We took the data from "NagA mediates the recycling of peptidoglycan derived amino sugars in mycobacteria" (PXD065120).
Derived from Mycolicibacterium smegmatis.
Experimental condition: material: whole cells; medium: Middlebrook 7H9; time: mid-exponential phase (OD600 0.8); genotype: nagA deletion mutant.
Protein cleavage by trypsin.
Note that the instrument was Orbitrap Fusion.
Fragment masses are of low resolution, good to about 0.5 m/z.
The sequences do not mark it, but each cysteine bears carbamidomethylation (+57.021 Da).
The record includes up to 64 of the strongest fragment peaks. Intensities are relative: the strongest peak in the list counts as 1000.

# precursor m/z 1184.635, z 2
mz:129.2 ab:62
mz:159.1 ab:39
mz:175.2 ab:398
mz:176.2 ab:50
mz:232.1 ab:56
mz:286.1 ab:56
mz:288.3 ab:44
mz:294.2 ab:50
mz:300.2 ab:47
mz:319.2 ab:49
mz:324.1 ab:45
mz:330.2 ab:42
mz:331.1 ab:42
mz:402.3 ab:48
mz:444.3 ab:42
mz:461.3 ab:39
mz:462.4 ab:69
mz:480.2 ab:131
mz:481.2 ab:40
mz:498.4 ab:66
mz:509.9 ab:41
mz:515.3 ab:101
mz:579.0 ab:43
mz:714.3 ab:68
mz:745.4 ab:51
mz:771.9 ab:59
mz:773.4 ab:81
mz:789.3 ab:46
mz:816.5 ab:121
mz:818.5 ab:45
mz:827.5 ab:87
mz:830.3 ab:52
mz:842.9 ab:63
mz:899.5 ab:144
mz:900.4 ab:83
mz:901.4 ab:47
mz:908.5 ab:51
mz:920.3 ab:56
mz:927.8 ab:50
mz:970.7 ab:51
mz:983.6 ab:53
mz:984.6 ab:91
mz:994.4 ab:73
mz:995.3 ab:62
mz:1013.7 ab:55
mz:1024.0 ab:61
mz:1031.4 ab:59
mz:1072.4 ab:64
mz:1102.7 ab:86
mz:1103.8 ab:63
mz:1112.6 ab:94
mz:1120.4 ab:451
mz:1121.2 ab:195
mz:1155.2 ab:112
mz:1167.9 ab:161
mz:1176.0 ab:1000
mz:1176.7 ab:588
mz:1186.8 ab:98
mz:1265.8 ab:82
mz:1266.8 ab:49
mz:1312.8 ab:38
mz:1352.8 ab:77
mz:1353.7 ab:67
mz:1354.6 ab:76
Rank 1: EGHRPPVPIEEVEPASEIVKR, 99%
PTMs: none
Calculated monoisotopic mass: 2367.2547 Da
Share of listed intensity explained: 45%
Precursor neutral mass: 2367.255 Da
Residues whose order the peaks leave open: G2-H3, P5-V7, P8-I9, E11-E13, P14-E17, V19-K20
Interpreted peaks: a2 159.1; y1 175.2; y2-NH3 286.1; b3 324.1; y3 402.3; b4 480.2; b4+i 481.2; y4-NH3 498.4; y4 515.3; a7 745.4; b7 773.4; y8 899.5; y8+i 900.4; b9 983.6; b10 1112.6; y20(2+) 1120.4; parent-H2O(2+) 1176.0; a12 1312.8